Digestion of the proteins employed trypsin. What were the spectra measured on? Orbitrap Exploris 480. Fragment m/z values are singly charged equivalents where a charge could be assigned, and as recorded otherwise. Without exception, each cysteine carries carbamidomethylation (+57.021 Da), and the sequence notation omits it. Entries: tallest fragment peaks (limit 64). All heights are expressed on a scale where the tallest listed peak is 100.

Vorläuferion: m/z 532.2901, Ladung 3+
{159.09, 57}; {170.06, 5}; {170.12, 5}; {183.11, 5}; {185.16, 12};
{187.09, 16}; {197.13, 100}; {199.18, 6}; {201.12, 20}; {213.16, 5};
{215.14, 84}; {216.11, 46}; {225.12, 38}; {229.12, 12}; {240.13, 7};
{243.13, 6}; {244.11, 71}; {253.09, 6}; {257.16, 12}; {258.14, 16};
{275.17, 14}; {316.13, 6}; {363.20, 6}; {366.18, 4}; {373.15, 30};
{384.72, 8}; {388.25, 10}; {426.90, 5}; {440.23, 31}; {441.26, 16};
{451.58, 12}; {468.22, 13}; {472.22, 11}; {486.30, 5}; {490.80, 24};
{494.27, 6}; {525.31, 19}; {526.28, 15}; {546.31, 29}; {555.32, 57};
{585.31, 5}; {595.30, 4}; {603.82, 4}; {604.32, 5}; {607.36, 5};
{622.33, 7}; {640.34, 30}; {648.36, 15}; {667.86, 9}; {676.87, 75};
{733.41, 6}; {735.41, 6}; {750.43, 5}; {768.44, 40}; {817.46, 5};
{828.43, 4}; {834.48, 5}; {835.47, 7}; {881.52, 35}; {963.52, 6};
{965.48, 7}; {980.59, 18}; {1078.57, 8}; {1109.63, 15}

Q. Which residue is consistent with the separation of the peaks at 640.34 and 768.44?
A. The gap amounts to 128.10; the matching residue is lysine (K) at residue mass 128.09.

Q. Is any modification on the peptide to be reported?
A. No reportable modification.

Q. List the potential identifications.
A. ELGWEVIKDHLQK
Certainty: 99%

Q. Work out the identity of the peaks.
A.
a2+	215.14
y11++	676.87
internal GW	244.11
imm. W	159.09
y9++	555.32
internal GW-CO	216.11
y6+	768.44
b2-H2O+	225.12
y7+	881.52
internal GWE	373.15
y5+	640.34
y9-H2O++	546.31
y8++	490.80
internal EV-CO	201.12
y4+	525.31
y8+	980.59
y7++	441.26
y2-NH3+	258.14
precursor-H2O+++	526.28
y9+	1109.63
y10++	648.36
y2+	275.17
b4-H2O+	468.22
y2-H2O+	257.16
internal EV	229.12
y11+++	451.58
internal VI-CO	185.16
internal GWEV	472.22
y3+	388.25
y11-H2O++	667.86
y6++	384.72
y5-H2O+	622.33
internal IKDH	494.27
b2+	243.13
internal WE	316.13
y12++	733.41
internal DH	253.09
internal VI	213.16
y6-H2O+	750.43
internal DHL	366.18
b10-H2O++	595.30